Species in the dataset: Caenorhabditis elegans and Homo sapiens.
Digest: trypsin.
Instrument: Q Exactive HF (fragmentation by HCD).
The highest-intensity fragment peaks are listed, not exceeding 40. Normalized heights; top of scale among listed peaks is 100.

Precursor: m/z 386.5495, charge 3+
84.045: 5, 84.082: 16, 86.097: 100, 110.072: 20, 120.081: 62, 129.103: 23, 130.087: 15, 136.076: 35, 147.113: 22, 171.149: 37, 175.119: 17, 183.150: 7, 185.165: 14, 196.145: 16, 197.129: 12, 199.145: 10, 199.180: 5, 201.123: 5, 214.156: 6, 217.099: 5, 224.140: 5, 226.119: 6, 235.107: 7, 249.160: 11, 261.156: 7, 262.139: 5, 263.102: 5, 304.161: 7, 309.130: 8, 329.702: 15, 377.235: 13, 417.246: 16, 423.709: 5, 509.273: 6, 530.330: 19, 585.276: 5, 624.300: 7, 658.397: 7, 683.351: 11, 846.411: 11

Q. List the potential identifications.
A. VVIYGNHLDK
Est. probability: 99%
Next best: none found

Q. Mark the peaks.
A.
y1	147.11
y2	262.14
y6	683.35
y7	846.41
y7²⁺	423.71
b2	199.15
y1-H2O	129.10
y1-NH3	130.09
a2	171.15
int. GNH	309.13
K-NH3 immonium	84.08
L/I immonium	86.10
H immonium	110.07
Y immonium	136.08

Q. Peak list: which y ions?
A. y1, y2, y6 and y7.

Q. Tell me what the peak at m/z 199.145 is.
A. The signal at m/z 199.145 corresponds to b2, namely the first 2 residues (VV), charge 1+.

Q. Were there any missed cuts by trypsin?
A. No missed sites.